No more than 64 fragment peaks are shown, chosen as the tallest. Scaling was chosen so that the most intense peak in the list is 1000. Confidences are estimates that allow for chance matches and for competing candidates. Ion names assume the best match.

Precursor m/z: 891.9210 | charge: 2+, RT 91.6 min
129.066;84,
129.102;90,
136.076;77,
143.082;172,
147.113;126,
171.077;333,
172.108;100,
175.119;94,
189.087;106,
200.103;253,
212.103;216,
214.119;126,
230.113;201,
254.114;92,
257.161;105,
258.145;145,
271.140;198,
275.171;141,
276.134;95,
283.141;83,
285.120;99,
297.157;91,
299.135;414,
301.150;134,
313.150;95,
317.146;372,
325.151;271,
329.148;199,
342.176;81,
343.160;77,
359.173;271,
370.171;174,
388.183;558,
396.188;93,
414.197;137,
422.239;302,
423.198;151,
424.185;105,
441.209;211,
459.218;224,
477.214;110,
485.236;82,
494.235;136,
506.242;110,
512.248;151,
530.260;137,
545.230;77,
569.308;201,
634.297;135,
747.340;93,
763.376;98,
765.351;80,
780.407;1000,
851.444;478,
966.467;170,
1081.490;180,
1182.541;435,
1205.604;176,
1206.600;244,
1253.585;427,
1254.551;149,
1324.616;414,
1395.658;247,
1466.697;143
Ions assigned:
  147.113 y1+ +K
  275.171 y2+ +Q
  422.239 y3+ +F
  569.308 y4+ +F
  780.407 y6+ +PN
  851.444 y7+ +A
  966.467 y8+ +D
  1081.490 y9+ +D
  1182.541 y10+ +T
  1253.585 y11+ +A
  1324.616 y12+ +A
  1395.658 y13+ +A
  1466.697 y14+ +A
  189.087 b2+ +ST
  317.146 b3+ +Q
  388.183 b4+ +A
  459.218 b5+ +A
  530.260 b6+ +A
  129.102 y1-H2O+
  257.161 y2-H2O+
  258.145 y2-NH3+
  763.376 y6-NH3+
  171.077 b2-H2O+
  299.135 b3-H2O+
  370.171 b4-H2O+
  441.209 b5-H2O+
  512.248 b6-H2O+
  143.082 internal AA
  172.108 internal QA-CO
  200.103 internal QA
  212.103 internal PN
  214.119 internal AAA
  230.113 internal TQ
  271.140 internal QAA
  276.134 internal FQ
  283.141 internal APN
  301.150 internal TQA
  342.176 internal QAAA
  359.173 internal PNF
  506.242 internal PNFF
  634.297 internal PNFFQ
ID: STQAAAATDDAPNFFQK (99%)
Share of listed intensity explained: 77%; Cleavages seen: 14 of 16; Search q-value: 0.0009; Termini: one end was not made by the enzyme; Order not shown by the fragments: S1-T2, P12-N13

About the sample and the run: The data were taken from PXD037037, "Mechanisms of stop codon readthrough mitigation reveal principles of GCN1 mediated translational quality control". Species listed for the study: Caenorhabditis elegans and Homo sapiens. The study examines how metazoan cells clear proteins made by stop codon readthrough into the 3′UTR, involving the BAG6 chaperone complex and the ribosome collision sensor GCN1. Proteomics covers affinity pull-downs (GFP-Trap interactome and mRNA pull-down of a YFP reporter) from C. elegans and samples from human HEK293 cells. Enzyme: trypsin. Run on Q Exactive HF, fragmented with HCD.